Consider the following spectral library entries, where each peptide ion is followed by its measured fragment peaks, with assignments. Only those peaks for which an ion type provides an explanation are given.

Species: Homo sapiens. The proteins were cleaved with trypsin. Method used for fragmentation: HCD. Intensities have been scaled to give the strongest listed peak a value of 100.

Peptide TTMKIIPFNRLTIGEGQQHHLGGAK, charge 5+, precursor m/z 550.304
<102.0558, 8> [immonium E]
<110.0721, 11> [immonium H]
<120.0816, 11> [immonium F]
<129.1030, 40> [y1-H2O]
<130.0869, 21> [y1-NH3]
<147.1134, 24> [y1]
<175.1083, 13> [a2]
<203.1036, 11> [b2]
<260.1441, 11> [internal MK]
<332.1943, 10> [y4]
<445.2792, 6> [y5]
<462.2404, 10> [b4]
<516.7729, 18> [y10++]
<557.3142, 9> [b5-H2O]
<575.3251, 36> [b5]
<582.3387, 11> [y6]
<605.9926, 11> [y17+++]
<609.8054, 22> [y12++]
<655.0168, 19> [y18+++]
<687.3671, 100> [y19+++]
<708.9078, 9> [b12++]
<719.3976, 9> [y7]
<729.4066, 6> [internal PFNRLT]
Reliability: confident

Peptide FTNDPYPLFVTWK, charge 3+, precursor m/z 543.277
<120.0809, 27> [immonium F]
<136.0757, 100> [immonium Y]
<147.1128, 7> [y1]
<159.0916, 6> [immonium W]
<183.1491, 26> [internal PL-CO]
<211.1440, 18> [internal PL]
<221.1283, 9> [a2]
<233.1281, 12> [internal PY-CO]
<249.1232, 10> [b2]
<260.1395, 5> [internal TW-CO]
<261.1222, 8> [internal PY]
<288.1330, 6> [internal TW]
<331.1239, 7> [internal TND]
<333.1917, 18> [y2]
<348.1910, 5> [internal FVT]
<358.2120, 15> [internal PLF]
<434.2394, 29> [y3]
<445.7597, 21> [y7++]
<457.2804, 6> [internal PLFV]
<460.1811, 11> [b4-H2O]
<478.1928, 36> [b4]
<533.3077, 18> [y4]
<558.2192, 17> [b5-NH3]
<558.3268, 7> [internal PLFVT]
<575.2458, 26> [b5]
<680.3760, 52> [y5]
<710.3148, 5> [a6]
<738.3082, 37> [b6]
<793.4592, 22> [y6]
<890.5123, 56> [y7]
Reliability: confident